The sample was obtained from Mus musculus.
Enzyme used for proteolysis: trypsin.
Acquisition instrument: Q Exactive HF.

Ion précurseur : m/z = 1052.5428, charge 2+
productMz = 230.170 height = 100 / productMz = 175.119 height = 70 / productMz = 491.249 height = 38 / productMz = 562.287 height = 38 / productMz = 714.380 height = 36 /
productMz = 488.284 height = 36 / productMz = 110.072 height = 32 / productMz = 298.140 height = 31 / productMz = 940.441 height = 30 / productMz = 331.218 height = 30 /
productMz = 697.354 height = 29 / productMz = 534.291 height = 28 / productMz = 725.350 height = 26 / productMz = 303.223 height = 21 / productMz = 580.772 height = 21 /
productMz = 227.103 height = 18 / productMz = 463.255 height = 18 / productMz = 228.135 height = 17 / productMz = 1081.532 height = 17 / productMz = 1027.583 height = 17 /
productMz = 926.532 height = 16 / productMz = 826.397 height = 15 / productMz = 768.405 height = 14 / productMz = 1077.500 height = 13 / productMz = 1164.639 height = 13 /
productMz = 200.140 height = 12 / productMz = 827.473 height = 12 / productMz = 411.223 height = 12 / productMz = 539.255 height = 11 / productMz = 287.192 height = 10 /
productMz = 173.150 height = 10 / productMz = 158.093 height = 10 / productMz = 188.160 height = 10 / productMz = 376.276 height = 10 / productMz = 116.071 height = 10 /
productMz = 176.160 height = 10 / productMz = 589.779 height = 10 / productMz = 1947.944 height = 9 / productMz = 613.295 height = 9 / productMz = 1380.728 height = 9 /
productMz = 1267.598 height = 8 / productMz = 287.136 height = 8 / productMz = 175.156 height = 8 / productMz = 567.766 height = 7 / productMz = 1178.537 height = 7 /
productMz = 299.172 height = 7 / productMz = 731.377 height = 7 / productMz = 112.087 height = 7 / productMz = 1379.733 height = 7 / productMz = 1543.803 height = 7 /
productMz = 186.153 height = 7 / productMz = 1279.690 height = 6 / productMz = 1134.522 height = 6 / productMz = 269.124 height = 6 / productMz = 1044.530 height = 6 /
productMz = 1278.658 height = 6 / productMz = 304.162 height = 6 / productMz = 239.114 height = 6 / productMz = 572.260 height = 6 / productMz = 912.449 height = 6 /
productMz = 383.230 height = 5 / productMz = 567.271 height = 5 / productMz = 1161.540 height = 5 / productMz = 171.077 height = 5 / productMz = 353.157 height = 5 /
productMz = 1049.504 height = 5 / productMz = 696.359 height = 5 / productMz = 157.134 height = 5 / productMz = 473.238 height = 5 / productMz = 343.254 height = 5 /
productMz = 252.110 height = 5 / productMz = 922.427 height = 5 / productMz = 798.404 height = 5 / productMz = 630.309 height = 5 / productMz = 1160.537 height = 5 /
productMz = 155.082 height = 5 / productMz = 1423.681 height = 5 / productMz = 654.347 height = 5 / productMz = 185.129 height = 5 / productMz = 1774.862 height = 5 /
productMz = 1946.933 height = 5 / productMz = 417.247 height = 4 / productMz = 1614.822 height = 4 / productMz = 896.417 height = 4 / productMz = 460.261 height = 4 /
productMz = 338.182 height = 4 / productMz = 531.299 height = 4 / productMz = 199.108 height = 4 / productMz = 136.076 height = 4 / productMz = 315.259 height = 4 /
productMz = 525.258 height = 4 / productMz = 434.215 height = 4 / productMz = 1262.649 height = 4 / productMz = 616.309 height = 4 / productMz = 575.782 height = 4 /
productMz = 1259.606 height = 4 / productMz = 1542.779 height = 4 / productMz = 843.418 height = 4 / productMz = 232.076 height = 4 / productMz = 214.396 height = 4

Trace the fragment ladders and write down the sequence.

The precursor ion at m/z 1052.5428 carries charge 2+, so its neutral mass is 2103.071 Da.

Start at 19.018 (water plus a proton) and follow the y series from the C-terminus:
y1 175.119: +156.101 = R
y2 304.162: +129.043 = E
y3 417.247: +113.085 = L/I
y4 488.284: +71.037 = A
y6 714.380: +226.096 = a gap that may be E + P (this step gives no order)
y8 926.532: +212.152 = a gap that may be L/I + V (this step gives no order)
y9 1027.583: +101.051 = T
y10 1164.639: +137.056 = H
y12 1379.733: +215.094 = a gap that may be N + T, or Q + S (this step gives no order)
From the last y ion up to MH+: 724.35 = an unassigned stretch

b ions in order from the N-terminus, measured from a proton (1.007):
b1 331.218: +330.211 = T with the terminal +229.16
b2 491.249: +160.031 = C(+57.02)
b3 562.287: +71.038 = A
b4 725.350: +163.063 = Y
b5 826.397: +101.047 = T
b6 940.441: +114.044 = N
b7 1077.500: +137.059 = H
b8 1178.537: +101.037 = T

From these steps alone: [+229.1629]-TC[+57.0215]AYTNHT{212.152}{226.096}ALER. L = Leu or Ile.

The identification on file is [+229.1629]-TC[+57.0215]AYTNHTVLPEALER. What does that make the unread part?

212.152 Da is VL, whose residues add up to 212.152.
226.096 Da is PE, whose residues add up to 226.095.
Its calculated mass is 2103.062 Da, and the precursor gives 2103.071.

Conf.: 99%
Peaks accounted for:
| m/z | ion |
|---|---|
| 230.170 | whole tag |
| 175.119 | y1 |
| 491.249 | b2 |
| 562.287 | b3 |
| 714.380 | y6 |
| 488.284 | y4 |
| 110.072 | imm. H |
| 298.140 | int PEA |
| 940.441 | b6 |
| 331.218 | b1 |
| 697.354 | y6-NH3 |
| 534.291 | a3 |
| 725.350 | b4 |
| 303.223 | a1 |
| 580.772 | b8-H2O++ |
| 227.103 | int PE |
| 463.255 | a2 |
| 1027.583 | y9 |
| 926.532 | y8 |
| 826.397 | b5 |
| 1077.500 | b7 |
| 1164.639 | y10 |
| 411.223 | int LPEA |
| 158.093 | y1-NH3 |
| 589.779 | b8++ |
| 1380.728 | y12 13C |
| 287.136 | y2-NH3 |
| 1178.537 | b8 |
| 112.087 | imm. R-NH3 |
| 1379.733 | y12 |
| 304.162 | y2 |
| 239.114 | int HT |
| 912.449 | a6 |
| 1161.540 | b8-H2O 13C |
| 353.157 | int TNH |
| 1049.504 | a7 |
| 157.134 | int AL-CO |
| 473.238 | b2-H2O |
| 252.110 | int NH |
| 922.427 | b6-H2O |
| 798.404 | a5 |
| 630.309 | b9-H2O++ |
| 1160.537 | b8-H2O |
| 185.129 | int AL |
| 417.247 | y3 |
| 338.182 | int HTV |
| 199.108 | int PE-CO |
| 136.076 | imm. Y |
| 1259.606 | b9-H2O |
| 232.076 | int C[+57.0215]A |